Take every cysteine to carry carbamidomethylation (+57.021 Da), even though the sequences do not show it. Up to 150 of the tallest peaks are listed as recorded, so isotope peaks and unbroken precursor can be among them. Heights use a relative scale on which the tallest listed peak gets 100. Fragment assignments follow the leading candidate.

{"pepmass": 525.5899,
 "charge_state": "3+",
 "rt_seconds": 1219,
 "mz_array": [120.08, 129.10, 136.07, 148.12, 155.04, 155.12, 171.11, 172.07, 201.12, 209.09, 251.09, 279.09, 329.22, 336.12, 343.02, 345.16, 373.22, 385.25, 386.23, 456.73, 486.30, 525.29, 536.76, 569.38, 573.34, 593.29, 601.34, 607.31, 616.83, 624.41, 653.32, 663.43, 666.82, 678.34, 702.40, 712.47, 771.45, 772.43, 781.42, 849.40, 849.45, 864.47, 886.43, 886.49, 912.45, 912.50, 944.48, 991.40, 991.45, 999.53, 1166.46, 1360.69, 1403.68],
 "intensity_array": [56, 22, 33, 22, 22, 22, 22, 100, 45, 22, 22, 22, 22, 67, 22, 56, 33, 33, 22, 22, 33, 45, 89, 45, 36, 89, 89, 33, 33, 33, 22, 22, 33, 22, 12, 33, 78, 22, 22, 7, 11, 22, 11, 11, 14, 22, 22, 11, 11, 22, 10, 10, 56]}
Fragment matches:
y4 486.30
y5 +S 573.34
y9++ 536.76
y10++ +I 593.29
y11++ +F 666.82
y12 +A 1403.68
b2 +GN 172.07
internal-ICA 345.16
imm(F) 120.08
Likeliest peptide: GNAFICAMHSPTLR
Match confidence: 90%
Formula: C67H107N21O19S2
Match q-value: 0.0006
Measured neutral mass: 1573.748 Da

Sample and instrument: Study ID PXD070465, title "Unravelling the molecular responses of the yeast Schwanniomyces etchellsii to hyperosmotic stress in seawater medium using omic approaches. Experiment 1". Cells lysed, protein cleaned on 1D SDS-PAGE gel, trypsin digestion; nanoLC C18, 45 min gradient, TripleTOF 6600plus in SWATH mode, spectral library from gel slices. Proteins were cut into peptides with trypsin. Run on TripleTOF 6600+.